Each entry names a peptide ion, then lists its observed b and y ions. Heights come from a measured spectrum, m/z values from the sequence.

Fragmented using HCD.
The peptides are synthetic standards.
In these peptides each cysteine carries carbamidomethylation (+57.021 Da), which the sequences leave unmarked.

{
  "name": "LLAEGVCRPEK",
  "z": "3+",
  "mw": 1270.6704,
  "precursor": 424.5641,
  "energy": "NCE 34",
  "data": [[147.113,0.497,"y(1)"],[227.175,0.161,"b(2)"],[373.208,0.134,"y(3)"],[423.219,0.361,"y(7)++"],[487.740,0.408,"y(8)++"],[523.258,0.746,"y(9)++"],[529.309,0.148,"y(4)"],[579.800,0.146,"y(10)++"],[689.340,0.621,"y(5)"],[788.408,0.138,"y(6)"],[845.430,1.000,"y(7)"],[974.472,0.177,"y(8)"]]
}

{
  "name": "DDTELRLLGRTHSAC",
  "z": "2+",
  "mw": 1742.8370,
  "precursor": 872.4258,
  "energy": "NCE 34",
  "data": [[179.048,0.186,"y(1)"],[231.061,0.049,"b(2)"],[250.086,0.035,"y(2)"],[332.109,0.048,"b(3)"],[337.118,0.026,"y(3)"],[461.151,0.058,"b(4)"],[474.177,0.078,"y(4)"],[574.235,0.023,"b(5)"],[575.224,0.062,"y(5)"],[585.317,0.034,"b(10)++"],[585.812,0.047,"y(10)++"],[642.354,0.451,"y(11)++"],[704.371,0.058,"b(12)++"],[706.875,0.027,"y(12)++"],[731.325,0.037,"y(6)"],[747.887,0.066,"b(13)++"],[757.399,1.000,"y(13)++"],[783.405,0.094,"b(14)++"],[788.347,0.103,"y(7)"],[814.912,0.510,"y(14)++"],[843.421,0.027,"b(7)"],[901.431,0.083,"y(8)"],[956.505,0.028,"b(8)"],[1013.526,0.014,"b(9)"],[1014.515,0.131,"y(9)"]]
}

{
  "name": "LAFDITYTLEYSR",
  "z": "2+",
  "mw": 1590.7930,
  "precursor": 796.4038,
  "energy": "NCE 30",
  "data": [[175.119,0.045,"y(1)"],[185.128,0.281,"b(2)"],[262.151,0.049,"y(2)"],[332.197,0.040,"b(3)"],[425.214,0.119,"y(3)"],[447.224,0.274,"b(4)"],[554.257,0.097,"y(4)"],[560.308,0.034,"b(5)"],[667.341,0.151,"y(5)"],[768.389,0.338,"y(6)"],[931.452,0.501,"y(7)"],[1032.500,1.000,"y(8)"],[1145.584,0.246,"y(9)"],[1260.611,0.277,"y(10)"],[1407.679,0.151,"y(11)"],[1478.716,0.038,"y(12)"]]
}

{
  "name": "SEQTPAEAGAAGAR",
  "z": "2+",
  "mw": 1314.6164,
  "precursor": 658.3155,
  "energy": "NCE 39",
  "data": [[175.119,0.104,"y(1)"],[217.082,0.186,"b(2)"],[246.156,0.012,"y(2)"],[303.178,0.040,"y(3)"],[345.140,0.093,"b(3)"],[374.215,0.043,"y(4)"],[435.725,0.033,"y(10)++"],[445.252,0.025,"y(5)"],[446.188,0.029,"b(4)"],[502.273,0.149,"y(6)"],[573.310,0.277,"y(7)"],[702.353,0.139,"y(8)"],[773.390,0.146,"y(9)"],[870.443,1.000,"y(10)"],[971.490,0.113,"y(11)"],[1099.549,0.023,"y(12)"]]
}

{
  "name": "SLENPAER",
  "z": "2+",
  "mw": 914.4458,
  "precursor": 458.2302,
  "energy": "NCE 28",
  "data": [[175.119,0.067,"y(1)"],[201.123,0.424,"b(2)"],[236.629,0.112,"y(4)++"],[293.651,0.012,"y(5)++"],[304.162,0.031,"y(2)"],[330.166,0.085,"b(3)"],[358.172,0.020,"y(6)++"],[375.199,0.041,"y(3)"],[414.714,0.021,"y(7)++"],[444.209,0.026,"b(4)"],[472.251,0.600,"y(4)"],[586.294,0.524,"y(5)"],[715.337,1.000,"y(6)"],[828.421,0.011,"y(7)"]]
}

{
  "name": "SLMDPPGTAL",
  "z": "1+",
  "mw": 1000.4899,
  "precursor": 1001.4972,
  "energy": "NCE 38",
  "data": [[132.102,0.012,"y(1)"],[201.123,0.145,"b(2)"],[203.139,0.046,"y(2)"],[304.187,0.021,"y(3)"],[332.164,0.011,"b(3)"],[361.208,0.021,"y(4)"],[447.191,0.027,"b(4)"],[458.261,0.462,"y(5)"],[544.244,0.013,"b(5)"],[555.314,1.000,"y(6)"],[698.318,0.020,"b(7)"],[799.365,0.022,"b(8)"]]
}

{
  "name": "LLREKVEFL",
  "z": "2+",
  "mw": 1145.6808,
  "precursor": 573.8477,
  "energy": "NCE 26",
  "data": [[132.102,0.070,"y(1)"],[227.175,0.027,"b(2)"],[279.170,0.382,"y(2)"],[370.245,0.043,"b(6)++"],[383.277,0.037,"b(3)"],[408.213,0.049,"y(3)"],[434.766,0.208,"b(7)++"],[508.300,1.000,"b(8)++"],[512.319,0.025,"b(4)"],[517.306,0.301,"y(8)++"],[635.376,0.016,"y(5)"],[640.414,0.134,"b(5)"],[739.482,0.229,"b(6)"],[764.419,0.018,"y(6)"],[868.525,0.461,"b(7)"],[920.520,0.030,"y(7)"],[1015.594,0.035,"b(8)"],[1033.604,0.020,"y(8)"]]
}